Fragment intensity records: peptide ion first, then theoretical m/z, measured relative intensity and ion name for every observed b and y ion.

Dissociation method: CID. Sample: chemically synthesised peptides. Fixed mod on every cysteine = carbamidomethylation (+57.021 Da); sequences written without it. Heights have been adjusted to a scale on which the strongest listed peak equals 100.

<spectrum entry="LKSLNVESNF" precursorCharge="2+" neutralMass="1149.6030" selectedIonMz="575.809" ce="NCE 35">
<Mz>166.086 242.186 280.129 328.211 329.218 367.161 392.732 436.248 442.302 493.269 496.204 519.267 556.345 595.272 655.414 709.315 784.456 822.399 871.488 909.431 985.531 1037.526</Mz>
<i>3.6 14.3 14.3 1.8 3.6 23.2 1.8 3.6 17.9 83.9 51.8 3.6 26.8 19.6 100.0 23.2 57.1 7.1 19.6 32.2 39.3 3.6</i>
<annotation>"y1" "b2" "y2" "b6++" "b3" "y3" "b7++" "b8++" "b4" "b9++" "y4" "y9++" "b5" "y5" "b6" "y6" "b7" "y7" "b8" "y8" "b9" "y9"</annotation>
</spectrum>

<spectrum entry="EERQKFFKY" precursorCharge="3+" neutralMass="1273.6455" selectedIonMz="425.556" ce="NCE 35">
<Mz>182.081 259.092 302.660 310.176 336.177 366.708 409.711 415.194 457.245 483.246 508.787 543.252 547.293 573.309 604.313 671.347 818.416 965.484</Mz>
<i>55.3 2.1 17.0 13.8 2.1 3.2 12.8 3.2 16.0 8.5 27.7 3.2 100.0 3.2 21.3 5.3 1.1 3.2</i>
<annotation>"y1" "b2" "y4++" "y2" "b5++" "y5++" "b6++" "b3" "y3" "b7++" "y7++" "b4" "b8++" "y8++" "y4" "b5" "b6" "b7"</annotation>
</spectrum>

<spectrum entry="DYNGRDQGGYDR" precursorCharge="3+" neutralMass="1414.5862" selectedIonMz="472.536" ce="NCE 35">
<Mz>279.098 284.130 393.140 425.178 453.209 483.723 510.231 512.234 567.252 569.255</Mz>
<i>11.0 1.0 2.0 4.0 3.0 1.0 3.0 17.0 7.0 100.0</i>
<annotation>"b2" "y5++" "b3" "b7++" "y3" "y8++" "y4" "y9++" "y5" "y10++"</annotation>
</spectrum>

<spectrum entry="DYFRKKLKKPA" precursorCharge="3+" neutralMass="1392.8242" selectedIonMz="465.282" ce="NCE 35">
<Mz>187.108 279.098 315.203 342.742 406.789 419.732 443.298 476.274 484.840 540.322 556.382 558.374 582.267 604.369 639.906 684.477 710.362 838.457</Mz>
<i>44.4 16.7 16.7 50.0 5.6 83.3 22.2 11.1 16.7 50.0 44.4 100.0 5.6 72.2 16.7 11.1 44.4 5.6</i>
<annotation>"y2" "b2" "y3" "y6++" "y7++" "b6++" "y4" "b7++" "y8++" "b8++" "y5" "y9++" "b4" "b9++" "y10++" "y6" "b5" "b6"</annotation>
</spectrum>

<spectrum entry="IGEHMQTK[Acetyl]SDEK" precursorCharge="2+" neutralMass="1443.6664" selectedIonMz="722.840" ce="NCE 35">
<Mz>276.155 300.155 391.182 437.214 478.214 484.237 504.737 568.255 573.266 585.266 637.788 648.320 649.788 666.298 696.313 749.368 797.361 877.426 967.467 1008.467 1054.499 1145.526 1169.526 1274.568 1298.568 1331.590</Mz>
<i>30.0 1.0 8.0 20.0 23.0 1.0 1.0 36.0 98.0 8.0 13.0 25.0 8.0 55.0 30.0 46.0 12.0 49.0 33.0 83.0 11.0 14.0 100.0 1.0 29.0 2.0</i>
<annotation>"y2" "b3" "y3" "b4" "y4" "b8++" "y8++" "b5" "y9++" "b10++" "y10++" "y5" "b11++" "y11++" "b6" "y6" "b7" "y7" "b8" "y8" "b9" "y9" "b10" "y10" "b11" "y11"</annotation>
</spectrum>

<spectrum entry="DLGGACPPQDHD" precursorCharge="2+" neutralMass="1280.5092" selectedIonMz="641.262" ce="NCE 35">
<Mz>229.118 286.140 343.161 386.131 414.198 434.666 498.696 527.206 574.229 583.748 611.242 671.282 708.295 868.325 896.393 939.362 996.384 1053.405</Mz>
<i>2.0 1.0 3.0 6.0 15.0 4.0 2.0 28.0 47.0 2.0 4.0 1.0 100.0 33.0 1.0 5.0 4.0 8.0</i>
<annotation>"b2" "b3" "b4" "y3" "b5" "y7++" "y9++" "y10++" "b6" "y11++" "y5" "b7" "y6" "y7" "b9" "y8" "y9" "y10"</annotation>
</spectrum>

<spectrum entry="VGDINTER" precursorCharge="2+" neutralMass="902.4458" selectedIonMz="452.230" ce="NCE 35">
<Mz>157.097 175.119 272.124 304.162 316.672 374.185 385.208 402.696 405.209 499.251 519.252 600.299 632.336 729.341 747.363 804.385</Mz>
<i>13.0 9.0 46.0 12.0 1.0 5.0 20.0 4.0 24.0 7.0 100.0 2.0 37.0 4.0 47.0 50.0</i>
<annotation>"b2" "y1" "b3" "y2" "y5++" "y6++" "b4" "y7++" "y3" "b5" "y4" "b6" "y5" "b7" "y6" "y7"</annotation>
</spectrum>

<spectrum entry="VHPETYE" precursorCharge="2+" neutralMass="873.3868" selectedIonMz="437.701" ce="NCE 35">
<Mz>148.060 237.135 311.124 364.174 388.167 412.171 463.230 541.214 564.278 638.267 727.341</Mz>
<i>39.0 11.0 17.0 10.0 1.0 3.0 5.0 2.0 21.0 15.0 100.0</i>
<annotation>"y1" "b2" "y2" "b6++" "y6++" "y3" "b4" "y4" "b5" "y5" "b6"</annotation>
</spectrum>

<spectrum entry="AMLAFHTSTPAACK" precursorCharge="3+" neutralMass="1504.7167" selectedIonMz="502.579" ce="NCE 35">
<Mz>203.085 273.639 316.169 324.163 387.206 430.210 449.218 480.734 486.732 546.270 560.266 595.785 647.318 652.327 680.313 717.847 960.461</Mz>
<i>15.0 20.0 6.2 1.2 5.0 2.5 2.5 8.8 3.8 17.5 15.0 40.0 1.2 100.0 2.5 3.8 6.2</i>
<annotation>"b2" "y5++" "b3" "y6++" "b4" "b8++" "y4" "b9++" "y9++" "y5" "y10++" "y11++" "y6" "y12++" "b13++" "y13++" "b9"</annotation>
</spectrum>